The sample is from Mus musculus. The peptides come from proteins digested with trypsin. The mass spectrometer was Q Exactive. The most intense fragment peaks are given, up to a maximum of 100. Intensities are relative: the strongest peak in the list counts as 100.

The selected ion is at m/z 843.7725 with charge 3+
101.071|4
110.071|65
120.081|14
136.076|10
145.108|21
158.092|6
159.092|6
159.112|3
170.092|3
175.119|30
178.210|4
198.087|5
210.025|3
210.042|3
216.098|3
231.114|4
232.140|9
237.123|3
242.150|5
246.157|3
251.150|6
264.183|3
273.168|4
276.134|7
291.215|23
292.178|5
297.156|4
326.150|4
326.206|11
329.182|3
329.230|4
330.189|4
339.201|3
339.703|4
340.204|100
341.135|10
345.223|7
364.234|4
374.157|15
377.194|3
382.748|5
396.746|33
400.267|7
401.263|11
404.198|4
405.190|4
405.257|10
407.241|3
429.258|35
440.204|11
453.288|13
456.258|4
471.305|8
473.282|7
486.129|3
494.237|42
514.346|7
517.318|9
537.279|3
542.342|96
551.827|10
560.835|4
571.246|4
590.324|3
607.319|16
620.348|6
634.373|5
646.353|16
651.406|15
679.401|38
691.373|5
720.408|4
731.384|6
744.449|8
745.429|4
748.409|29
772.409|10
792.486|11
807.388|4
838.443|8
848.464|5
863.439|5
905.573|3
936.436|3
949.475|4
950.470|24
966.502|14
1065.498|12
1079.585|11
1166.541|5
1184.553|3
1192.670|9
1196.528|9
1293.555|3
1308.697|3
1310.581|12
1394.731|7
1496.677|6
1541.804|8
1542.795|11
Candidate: (itraq4)-QGVLHLLQSVNMDSDQFQLGR
Estimated confidence: confident
Other possibilities: none
PTMs: an iTRAQ 4-plex tag on the N-terminus
Molecular formula: C106[13C]3H177N32[15N]O34S
Monoisotopic mass: 2528.2927 Da
Mass error: +1.2 ppm
Backbone bonds with an ion: 20 of 20
Precursor neutral mass: 2528.296 Da
Labelled peaks: y1 175.119; y2 232.140; y3 345.223; y4 473.282; y5 620.348; y6 748.409; y7 863.439; y8 950.470; y9 1065.498; y10 1196.528; y11 1310.581; y13 1496.677; b1 273.168; b2 330.189; b3 429.258; b4 542.342; b5 679.401; b5^2+ 340.204; b6 792.486; b6^2+ 396.746; b7 905.573; b7^2+ 453.288; b8^2+ 517.318; b9^2+ 560.835; y1-17 158.092; y4-17 456.258; y6-17 731.384; y11-17 1293.555; b9-18^2+ 551.827; a3 401.263; a4 514.346; a5 651.406; internal QS-18 198.087; internal QS 216.098; internal LQ 242.150; internal LH 251.150; internal QF 276.134; internal LQS 329.182; internal LHL 364.234; internal GVLH 407.241; imm Q 101.071; imm H 110.071; imm F 120.081; whole tag 145.108